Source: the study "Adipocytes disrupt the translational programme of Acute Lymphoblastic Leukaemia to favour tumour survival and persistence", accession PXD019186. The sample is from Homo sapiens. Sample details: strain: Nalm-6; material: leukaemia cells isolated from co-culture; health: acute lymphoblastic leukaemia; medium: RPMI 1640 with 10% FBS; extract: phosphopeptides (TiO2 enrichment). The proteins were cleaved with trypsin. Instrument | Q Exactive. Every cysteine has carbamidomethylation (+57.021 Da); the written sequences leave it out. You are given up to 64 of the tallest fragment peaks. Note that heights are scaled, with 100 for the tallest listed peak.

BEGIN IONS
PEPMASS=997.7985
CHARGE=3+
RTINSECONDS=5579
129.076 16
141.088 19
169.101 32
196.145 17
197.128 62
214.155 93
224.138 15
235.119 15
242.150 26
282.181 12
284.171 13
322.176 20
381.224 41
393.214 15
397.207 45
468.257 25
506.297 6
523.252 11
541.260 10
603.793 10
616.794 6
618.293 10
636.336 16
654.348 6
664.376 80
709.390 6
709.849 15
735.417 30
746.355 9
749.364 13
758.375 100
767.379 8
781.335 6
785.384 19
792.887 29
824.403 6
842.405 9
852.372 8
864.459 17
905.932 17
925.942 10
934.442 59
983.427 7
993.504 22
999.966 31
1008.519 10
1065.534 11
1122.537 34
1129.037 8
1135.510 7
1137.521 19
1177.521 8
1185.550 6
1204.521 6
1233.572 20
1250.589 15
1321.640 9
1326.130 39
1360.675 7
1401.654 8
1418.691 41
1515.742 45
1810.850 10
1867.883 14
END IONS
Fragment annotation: 197.128 -> internal PV, 214.155 -> a2, 224.138 -> b2-H2O, 235.119 -> internal PH, 242.150 -> b2, 282.181 -> internal LPA, 284.171 -> y2, 322.176 -> b3-NH3, 381.224 -> y3, 393.214 -> b4-NH3, 397.207 -> internal PALD, 468.257 -> y4, 506.297 -> b5-NH3, 523.252 -> internal PPAQE, 541.260 -> internal PALDGS, 616.794 -> y11-H2O++, 664.376 -> y6, 709.849 -> y13++, 735.417 -> y7, 749.364 -> y14-H2O++, 758.375 -> y14++, 792.887 -> y15-H3PO4++, 864.459 -> y8, 905.932 -> y17-H3PO4++, 934.442 -> y18-H3PO4++, 983.427 -> y18++, 993.504 -> y9, 999.966 -> y19-H3PO4++, 1008.519 -> b10-H2O, 1065.534 -> b11-H2O, 1122.537 -> y10, 1177.521 -> y22++, 1233.572 -> y11-NH3, 1250.589 -> y11, 1321.640 -> y12, 1401.654 -> y13-NH3, 1418.691 -> y13, 1515.742 -> y14, 1810.850 -> y17-H3PO4, 1867.883 -> y18-H3PO4
Peptide: QLPALDGSLMGPES(+79.97)PPAQEEEAPVSPHK (0.99)
Calculated monoisotopic mass: 2990.3733 Da | Bonds covered: 15 of 27 | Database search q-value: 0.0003 | Order not fixed by the main ion series: Q1-L2, P3-D6, G7-M10, G11-S14, P23-V24, H27-K28